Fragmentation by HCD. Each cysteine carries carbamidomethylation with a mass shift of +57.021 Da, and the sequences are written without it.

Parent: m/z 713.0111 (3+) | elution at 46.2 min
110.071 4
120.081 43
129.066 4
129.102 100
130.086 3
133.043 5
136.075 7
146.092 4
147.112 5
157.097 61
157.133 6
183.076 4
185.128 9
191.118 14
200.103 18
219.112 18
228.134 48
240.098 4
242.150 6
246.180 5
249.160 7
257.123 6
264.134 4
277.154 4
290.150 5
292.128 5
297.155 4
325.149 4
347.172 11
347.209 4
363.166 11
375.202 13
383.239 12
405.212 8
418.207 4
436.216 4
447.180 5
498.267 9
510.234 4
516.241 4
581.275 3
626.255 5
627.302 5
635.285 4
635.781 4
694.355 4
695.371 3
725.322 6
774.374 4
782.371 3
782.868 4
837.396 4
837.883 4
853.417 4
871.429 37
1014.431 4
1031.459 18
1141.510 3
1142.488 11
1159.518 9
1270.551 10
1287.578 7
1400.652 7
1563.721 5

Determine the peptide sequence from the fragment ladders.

The 3+ precursor at m/z 713.0111 corresponds to a neutral mass of 2136.011 Da.

y ions: C-terminus first, starting mass water plus a proton (19.018):
y1 147.112: +128.094 = K
y2 246.180: +99.068 = V
y3 383.239: +137.059 = H
y4 498.267: +115.028 = D
y5 627.302: +129.035 = E
y6 774.374: +147.072 = F
y7 871.429: +97.055 = P
y8 1031.459: +160.030 = C(+57.02)
y9 1159.518: +128.059 = Q
y10 1287.578: +128.060 = Q
y11 1400.652: +113.074 = L/I
y12 1563.721: +163.069 = Y
Last y ion to whole peptide (MH+): 573.30 = unidentified residues

b ions, from the N-terminus, starting at a proton (1.007):
b 157.097: +156.090 = a gap that could be R, or G + V
b 228.134: +71.037 = A
b 375.202: +147.068 = F

From b 375.202, y 1563.721 and the neutral mass: 199.10 = a gap that could be A + Q

That gives [156.090]AF[199.10]YLQQCPFEDHVK; these steps do not settle the rest. L = Leu or Ile.

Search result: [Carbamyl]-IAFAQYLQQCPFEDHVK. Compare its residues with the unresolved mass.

Gap 156.090 -> [Carbamyl]-I (156.090)
Gap 199.10 -> AQ (199.096)
Calculated mass 2136.010 Da; observed 2136.011 Da.

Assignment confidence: very strong, 99%
Annotated peaks: 129.10 is a1, 157.10 is b1, 228.13 is b2, 120.08 is F immonium, 871.43 is y7, 219.11 is internal AF, 200.10 is internal AQ, 1031.46 is y8, 191.12 is internal AF-CO, 375.20 is b3, 383.24 is y3, 347.17 is internal FAQ, 363.17 is internal AQY, 1142.49 is y9-NH3, 1270.55 is y10-NH3, 1159.52 is y9, 498.27 is y4, 405.21 is internal QYL, 1287.58 is y10, 249.16 is internal YL-CO, 1400.65 is y11, 136.08 is Y immonium, 257.12 is internal QQ, 242.15 is internal LQ, 725.32 is internal PFEDHV, 290.15 is internal AFA, 147.11 is y1, 133.04 is C(cam) immonium, 626.26 is internal PFEDH, 246.18 is y2, 627.30 is y5, 1563.72 is y12, 292.13 is internal QY, 774.37 is y6, 635.78 is y10-NH3^2, 264.13 is internal QY-CO, 436.22 is y7^2, 853.42 is y7-H2O, 837.40 is y13-H2O^2, 510.23 is internal FAQY, 1014.43 is y8-NH3, 635.29 is y10-H2O^2, 110.07 is H immonium, 418.21 is internal AFAQ, 347.21 is a3, 837.88 is y13-NH3^2, 782.87 is y12^2 13C, 277.15 is internal YL, 1141.51 is y9-H2O, 130.09 is y1-NH3, 782.37 is y12^2